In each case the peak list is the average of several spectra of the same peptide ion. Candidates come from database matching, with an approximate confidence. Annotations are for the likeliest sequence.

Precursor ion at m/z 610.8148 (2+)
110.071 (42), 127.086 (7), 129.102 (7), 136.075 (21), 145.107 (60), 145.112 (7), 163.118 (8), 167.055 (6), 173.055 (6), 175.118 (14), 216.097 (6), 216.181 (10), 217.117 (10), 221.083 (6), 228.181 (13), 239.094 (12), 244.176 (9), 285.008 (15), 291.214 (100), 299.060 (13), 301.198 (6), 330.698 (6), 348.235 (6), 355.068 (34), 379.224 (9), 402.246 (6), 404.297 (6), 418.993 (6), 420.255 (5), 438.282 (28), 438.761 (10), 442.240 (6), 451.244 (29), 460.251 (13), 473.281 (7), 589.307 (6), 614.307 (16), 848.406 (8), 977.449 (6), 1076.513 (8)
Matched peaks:
291.214 y1
451.244 y2
614.307 y3
848.406 y5
977.449 y6
244.176 b1
460.251 b3
442.240 b3-H2O
589.307 b4-H2O
216.181 a1
136.075 Imm-Y
145.107 whole tag
Peptide: [iTRAQ4plex]-VESFYC[Carbamidomethyl]K[iTRAQ4plex] [secure]
Modified residues: an iTRAQ 4-plex tag on the N-terminus, carbamidomethylation on C6 and an iTRAQ 4-plex tag on K7 | Elemental formula: C50[13C]6H85N11[15N]2O15S | Calculated mass: 1219.6151 Da | Explained intensity: 48% | Bond coverage: 6 of 6 | Order not shown by the fragments: none

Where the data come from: The sample was prepared from Plasmodium falciparum. Tandem mass spectra were obtained by HCD.